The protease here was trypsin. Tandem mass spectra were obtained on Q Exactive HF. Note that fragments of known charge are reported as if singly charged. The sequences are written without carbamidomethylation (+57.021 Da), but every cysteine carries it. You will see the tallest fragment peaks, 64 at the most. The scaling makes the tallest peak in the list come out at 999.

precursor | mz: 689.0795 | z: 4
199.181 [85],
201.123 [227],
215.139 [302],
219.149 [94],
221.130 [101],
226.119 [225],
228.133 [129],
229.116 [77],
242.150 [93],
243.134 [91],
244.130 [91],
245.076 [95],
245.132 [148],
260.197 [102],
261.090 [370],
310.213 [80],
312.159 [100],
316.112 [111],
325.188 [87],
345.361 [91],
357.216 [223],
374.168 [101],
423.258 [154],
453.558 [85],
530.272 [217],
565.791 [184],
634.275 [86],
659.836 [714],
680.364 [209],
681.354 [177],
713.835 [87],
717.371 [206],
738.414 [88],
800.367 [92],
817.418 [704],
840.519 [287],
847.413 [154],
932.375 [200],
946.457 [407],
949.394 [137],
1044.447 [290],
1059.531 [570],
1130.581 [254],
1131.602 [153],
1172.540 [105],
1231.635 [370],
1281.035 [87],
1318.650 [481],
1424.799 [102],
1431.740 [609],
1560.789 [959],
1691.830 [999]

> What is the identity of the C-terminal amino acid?
Lysine, symbol K.

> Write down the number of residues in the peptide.
Residue count: 24.

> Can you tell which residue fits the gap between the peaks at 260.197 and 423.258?
They sit 163.061 apart, and that matches tyrosine (Y) (residue mass 163.063).

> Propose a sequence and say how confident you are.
{"GVDNTFADELMELSTALEHQEYIK": "99%"}

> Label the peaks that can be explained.
260.197 -> y2, 423.258 -> y3, 680.364 -> y5, 817.418 -> y6, 946.457 -> y7, 1059.531 -> y8, 530.272 -> y8^2, 1130.581 -> y9, 565.791 -> y9^2, 1231.635 -> y10, 1318.650 -> y11, 659.836 -> y11^2, 1431.740 -> y12, 1560.789 -> y13, 1691.830 -> y14, 634.275 -> b6, 949.394 -> b9, 932.375 -> b9-17, 1044.447 -> b10-18, 244.130 -> a3, 201.123 -> int. LS, 215.139 -> int. EL-28, 243.134 -> int. EL, 245.076 -> int. DE, 245.132 -> int. LM, 261.090 -> int. ME, 316.112 -> int. ADE

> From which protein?
Complement component 1 Q subcomponent-binding protein, mitochondrial (c1qbp, F1R3F7), residues 235 to 258.

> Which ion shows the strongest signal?
mz=1691.830; ion=y14; description=the last 14 residues (MELSTALEHQEYIK), charge 1+

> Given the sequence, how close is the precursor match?
Error -0.5 ppm vs. calculated m/z 689.0798.

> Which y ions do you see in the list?
y2, y3, y5, y6, y7, y8, y9, y10, y11, y12, y13 and y14.